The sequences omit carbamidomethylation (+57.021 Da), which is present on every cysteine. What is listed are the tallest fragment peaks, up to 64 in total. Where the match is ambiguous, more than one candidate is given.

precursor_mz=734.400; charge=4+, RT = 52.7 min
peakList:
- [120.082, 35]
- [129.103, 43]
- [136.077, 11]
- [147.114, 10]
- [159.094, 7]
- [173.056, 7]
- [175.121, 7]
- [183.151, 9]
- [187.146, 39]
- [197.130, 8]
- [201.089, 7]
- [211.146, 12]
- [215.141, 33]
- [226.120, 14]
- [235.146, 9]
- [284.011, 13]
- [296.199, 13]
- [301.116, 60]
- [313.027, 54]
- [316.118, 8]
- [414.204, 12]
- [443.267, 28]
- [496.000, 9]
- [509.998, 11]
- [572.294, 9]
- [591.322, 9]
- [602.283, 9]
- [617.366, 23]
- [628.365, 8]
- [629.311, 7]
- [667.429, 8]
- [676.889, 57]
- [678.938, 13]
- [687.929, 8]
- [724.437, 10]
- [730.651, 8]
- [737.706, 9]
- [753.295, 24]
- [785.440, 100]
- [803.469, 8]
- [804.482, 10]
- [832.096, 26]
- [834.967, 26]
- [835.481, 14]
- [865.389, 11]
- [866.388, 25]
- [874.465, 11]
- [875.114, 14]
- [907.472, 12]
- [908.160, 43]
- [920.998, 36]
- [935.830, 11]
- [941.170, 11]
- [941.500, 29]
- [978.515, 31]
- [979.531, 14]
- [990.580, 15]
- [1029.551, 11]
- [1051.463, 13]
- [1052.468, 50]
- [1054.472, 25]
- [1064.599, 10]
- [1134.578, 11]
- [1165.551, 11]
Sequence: LTVKPQGPSADGDVGAELTRPLDKNEVK
Est. probability: 0.90
Chemical formula: C126H212N36O44
Protein: ATP-dependent RNA helicase SUPV3L1, mitochondrial (SUPV3L1, Q8IYB8)
Fragment annotation: y14²⁺ 785.440 | y1-H2O 129.103 | a2 187.146 | y17²⁺ 920.998 | b2 215.141 | y18²⁺ 978.515 | y27³⁺+i 941.500 | y15²⁺ 834.967 | y5 617.366 | b3-H2O 296.199 | y26³⁺ 907.472 | y27³⁺ 941.170 | y25³⁺ 874.465 | y22²⁺ 1134.578 | b7 724.437 | y1 147.114 | y21³⁺ 737.706 | b6 667.429 | b8-H2O 803.469 | b2-H2O 197.130

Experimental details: Species: Homo sapiens. The technique used to fragment the peptides was HCD.